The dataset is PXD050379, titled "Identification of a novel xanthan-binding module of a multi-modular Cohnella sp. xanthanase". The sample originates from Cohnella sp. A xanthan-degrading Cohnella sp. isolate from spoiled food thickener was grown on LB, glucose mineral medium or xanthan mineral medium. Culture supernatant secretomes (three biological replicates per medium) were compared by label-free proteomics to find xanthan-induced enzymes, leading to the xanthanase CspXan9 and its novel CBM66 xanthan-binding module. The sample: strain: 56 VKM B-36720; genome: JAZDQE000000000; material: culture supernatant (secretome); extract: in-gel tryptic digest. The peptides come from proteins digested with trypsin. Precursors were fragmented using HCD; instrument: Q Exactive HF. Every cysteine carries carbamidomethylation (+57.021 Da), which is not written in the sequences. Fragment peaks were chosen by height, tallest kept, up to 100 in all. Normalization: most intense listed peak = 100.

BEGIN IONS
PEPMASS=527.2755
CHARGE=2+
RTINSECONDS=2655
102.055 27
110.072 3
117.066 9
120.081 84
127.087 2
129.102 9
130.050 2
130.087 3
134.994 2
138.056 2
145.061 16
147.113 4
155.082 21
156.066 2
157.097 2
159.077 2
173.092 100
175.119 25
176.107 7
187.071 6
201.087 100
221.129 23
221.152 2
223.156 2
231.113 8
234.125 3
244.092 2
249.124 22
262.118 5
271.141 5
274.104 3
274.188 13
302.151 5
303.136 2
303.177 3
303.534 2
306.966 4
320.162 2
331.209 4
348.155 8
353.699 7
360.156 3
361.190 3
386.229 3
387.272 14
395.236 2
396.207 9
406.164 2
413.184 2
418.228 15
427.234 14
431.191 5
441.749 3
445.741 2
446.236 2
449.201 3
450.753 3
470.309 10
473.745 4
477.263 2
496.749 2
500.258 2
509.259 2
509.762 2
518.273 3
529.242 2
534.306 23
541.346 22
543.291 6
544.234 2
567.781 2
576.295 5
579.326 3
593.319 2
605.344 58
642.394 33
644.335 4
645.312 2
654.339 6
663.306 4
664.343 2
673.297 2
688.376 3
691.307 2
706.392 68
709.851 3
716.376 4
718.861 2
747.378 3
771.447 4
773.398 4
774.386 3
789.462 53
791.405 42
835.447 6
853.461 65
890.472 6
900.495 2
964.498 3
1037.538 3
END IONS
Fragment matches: 175.119 -> y1 +R | 274.188 -> y2 +V | 387.272 -> y3 +L | 534.306 -> y4 +M[Oxidation] | 605.344 -> y5 +A | 303.177 -> y5++ | 706.392 -> y6 +T | 353.699 -> y6++ | 853.461 -> y7 +F | 427.234 -> y7++ | 201.087 -> b2 +AE | 348.155 -> b3 +F | 449.201 -> b4 +T | 470.309 -> y4-CH4SO | 541.346 -> y5-CH4SO | 642.394 -> y6-CH4SO | 688.376 -> y6-H2O | 789.462 -> y7-CH4SO | 835.447 -> y7-H2O | 395.236 -> y7-CH4SO++ | 418.228 -> y7-H2O++ | 964.498 -> y8-H2O | 431.191 -> b4-H2O | 173.092 -> a2 | 320.162 -> a3 | 518.273 -> prec-H2O++ | 221.129 -> internal-FT-CO | 231.113 -> internal-FT-H2O | 249.124 -> internal-FT | 102.055 -> Imm-E | 120.081 -> Imm-F
First choice: AEFTAM[Oxidation]LVR
Certainty: almost certain
Molecular formula: C46H76N12O14S
Monoisotopic mass: 1052.5325 Da
Precursor error: +3.8 ppm
Intensity explained: 74%
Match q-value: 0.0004
Precursor neutral mass: 1052.536 Da